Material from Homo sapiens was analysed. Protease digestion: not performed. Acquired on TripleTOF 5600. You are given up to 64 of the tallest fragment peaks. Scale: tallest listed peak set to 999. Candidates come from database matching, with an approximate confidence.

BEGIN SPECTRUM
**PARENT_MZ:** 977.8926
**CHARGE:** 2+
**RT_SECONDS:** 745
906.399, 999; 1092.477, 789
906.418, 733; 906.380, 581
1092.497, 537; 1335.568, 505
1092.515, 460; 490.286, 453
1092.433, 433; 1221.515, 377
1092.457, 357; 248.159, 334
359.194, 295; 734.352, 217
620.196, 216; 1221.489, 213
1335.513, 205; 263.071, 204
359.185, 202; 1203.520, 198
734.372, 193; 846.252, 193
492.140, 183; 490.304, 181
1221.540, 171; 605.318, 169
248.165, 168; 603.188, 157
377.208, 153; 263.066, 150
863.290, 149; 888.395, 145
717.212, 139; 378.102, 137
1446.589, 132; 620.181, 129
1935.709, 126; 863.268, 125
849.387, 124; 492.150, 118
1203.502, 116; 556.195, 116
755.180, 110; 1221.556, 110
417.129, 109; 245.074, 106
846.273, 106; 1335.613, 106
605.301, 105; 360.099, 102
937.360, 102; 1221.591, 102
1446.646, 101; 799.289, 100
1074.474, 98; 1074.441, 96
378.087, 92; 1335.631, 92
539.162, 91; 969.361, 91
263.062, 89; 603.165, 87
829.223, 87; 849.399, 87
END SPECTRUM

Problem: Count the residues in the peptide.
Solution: Its length is 16 residues.

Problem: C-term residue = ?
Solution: It is lysine (K).

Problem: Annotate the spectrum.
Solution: 248.159 y2, 377.208 y3, 490.286 y4, 605.318 y5, 734.352 y6, 849.387 y7, 906.399 y8, 1092.477 y9, 1221.515 y10, 1335.568 y11, 263.071 b2, 378.102 b3, 492.140 b4, 620.196 b5, 863.290 b7, 359.194 y3-18, 888.395 y8-18, 1074.474 y9-18, 1203.520 y10-18, 1446.589 y12-17, 556.195 b5-64, 603.165 b5-17, 717.212 b6-17, 799.289 b7-64, 846.252 b7-17, 969.361 prec-17(2+), 245.074 int(DE)

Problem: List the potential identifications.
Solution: M(+15.99)DDNQNEWGDEDLETK
How sure: 0.99

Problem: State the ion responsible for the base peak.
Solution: The ion y8 gives the peak at m/z 906.399; it corresponds to the last 8 residues (GDEDLETK), charge 1+.

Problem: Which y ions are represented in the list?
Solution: y2, y3, y4, y5, y6, y7, y8, y9, y10 and y11.